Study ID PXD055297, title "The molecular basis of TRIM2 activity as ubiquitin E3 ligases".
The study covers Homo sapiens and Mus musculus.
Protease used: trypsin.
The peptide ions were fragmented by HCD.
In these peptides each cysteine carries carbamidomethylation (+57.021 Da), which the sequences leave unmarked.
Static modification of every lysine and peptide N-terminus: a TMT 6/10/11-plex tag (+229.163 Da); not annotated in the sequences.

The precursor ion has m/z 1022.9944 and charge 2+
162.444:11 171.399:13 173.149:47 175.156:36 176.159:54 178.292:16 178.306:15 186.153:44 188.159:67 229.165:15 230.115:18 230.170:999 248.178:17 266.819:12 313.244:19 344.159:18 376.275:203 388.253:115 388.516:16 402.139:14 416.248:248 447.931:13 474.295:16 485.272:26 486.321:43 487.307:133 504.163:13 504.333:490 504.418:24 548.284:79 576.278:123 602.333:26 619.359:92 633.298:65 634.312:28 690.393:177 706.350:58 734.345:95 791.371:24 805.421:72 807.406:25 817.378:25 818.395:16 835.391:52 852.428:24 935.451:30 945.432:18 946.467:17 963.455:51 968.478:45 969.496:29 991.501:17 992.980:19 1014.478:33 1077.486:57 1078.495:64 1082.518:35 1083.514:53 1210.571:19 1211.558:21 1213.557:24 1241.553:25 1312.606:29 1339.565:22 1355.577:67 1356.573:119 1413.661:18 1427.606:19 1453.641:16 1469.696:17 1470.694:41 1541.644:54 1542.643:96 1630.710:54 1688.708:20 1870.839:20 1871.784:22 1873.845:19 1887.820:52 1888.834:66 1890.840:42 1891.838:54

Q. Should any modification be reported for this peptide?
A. No, there is none to report.

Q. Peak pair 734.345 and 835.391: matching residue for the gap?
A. They sit 101.046 apart, and that matches threonine (T) (residue mass 101.048).

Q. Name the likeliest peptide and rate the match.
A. WCGTTQNYDADQK
ID confidence: near certain

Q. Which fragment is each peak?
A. tag ion at 230.170 | y1 at 376.275 | a1 at 388.253 | b1 at 416.248 | y2-H2O at 486.321 | y2-NH3 at 487.307 | y2 at 504.333 | a2 at 548.284 | b2 at 576.278 | y3-NH3 at 602.333 | y3 at 619.359 | b3 at 633.298 | y4 at 690.393 | a4 at 706.350 | b4 at 734.345 | y5 at 805.421 | b5-H2O at 817.378 | b5 at 835.391 | a6 at 935.451 | b6-H2O at 945.432 | b6 at 963.455 | y6 at 968.478 | precursor-NH3++ at 1014.478 | b7 at 1077.486 | b7 isotope at 1078.495 | y7 at 1082.518 | y8 at 1210.571 | b9 at 1355.577 | y11 at 1469.696 | b11 at 1541.644 | b11 isotope at 1542.643

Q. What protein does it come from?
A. Fibronectin (FN1, P02751, Homo sapiens), residues 445 to 457; it is shared, with other genes numbering 1.